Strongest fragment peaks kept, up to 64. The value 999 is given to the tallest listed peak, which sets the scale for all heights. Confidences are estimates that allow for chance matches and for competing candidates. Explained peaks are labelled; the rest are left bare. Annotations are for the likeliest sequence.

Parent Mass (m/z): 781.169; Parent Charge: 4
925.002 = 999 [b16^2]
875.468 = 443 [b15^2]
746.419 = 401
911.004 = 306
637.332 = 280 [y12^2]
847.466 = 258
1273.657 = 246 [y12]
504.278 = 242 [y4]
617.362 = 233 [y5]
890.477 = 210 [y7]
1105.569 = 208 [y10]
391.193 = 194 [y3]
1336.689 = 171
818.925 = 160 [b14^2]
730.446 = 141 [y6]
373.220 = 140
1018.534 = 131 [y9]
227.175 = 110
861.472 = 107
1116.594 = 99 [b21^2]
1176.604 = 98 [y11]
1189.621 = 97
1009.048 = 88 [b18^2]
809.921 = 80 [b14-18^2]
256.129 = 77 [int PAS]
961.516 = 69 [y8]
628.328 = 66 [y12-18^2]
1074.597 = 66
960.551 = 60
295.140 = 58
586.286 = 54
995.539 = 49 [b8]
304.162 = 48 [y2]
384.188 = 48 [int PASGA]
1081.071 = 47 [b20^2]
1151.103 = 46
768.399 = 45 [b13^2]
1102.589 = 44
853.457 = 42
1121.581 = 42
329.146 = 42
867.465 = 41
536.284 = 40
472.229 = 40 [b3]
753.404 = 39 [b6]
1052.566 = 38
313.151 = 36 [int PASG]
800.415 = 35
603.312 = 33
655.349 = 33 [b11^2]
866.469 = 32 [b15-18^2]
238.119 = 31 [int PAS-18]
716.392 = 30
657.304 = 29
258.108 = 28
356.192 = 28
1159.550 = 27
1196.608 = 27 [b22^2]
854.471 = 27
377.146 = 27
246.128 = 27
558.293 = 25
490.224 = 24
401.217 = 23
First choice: RWEPLALEGTRPETLVPASGAC(+57.02)LILSER
Confidence: 0.99
Modified residues: carbamidomethylation on C22
Monoisotopic mass: 3120.6390 Da
Share of listed intensity explained: 64%
Cleavages seen: 18 of 27
Protein: Non-ribosomal peptide synthase/polyketide synthase (MXAN_4299, Q1D4E9)
Species: Myxococcus xanthus
Order not shown by the fragments: R1-E3, P4-A6, L7-E8, G9-R11, P12-E13, E27-R28
Probable co-eluting peptide: ILFDNLTPLYPTR (2+), giving b2 227.175 | y3 373.220 | y4 536.284 | b5 603.312 | y6 746.419 | y7 847.466 | y8 960.551 | y9 1074.597 | y10 1189.621 | y11 1336.689

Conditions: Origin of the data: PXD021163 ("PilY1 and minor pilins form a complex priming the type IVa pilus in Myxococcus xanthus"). The sample under study is from Myxococcus xanthus DK 1622. Sample conditions: strain: DK1622 derivative. Enzyme: trypsin. The instrument in this experiment was Q Exactive.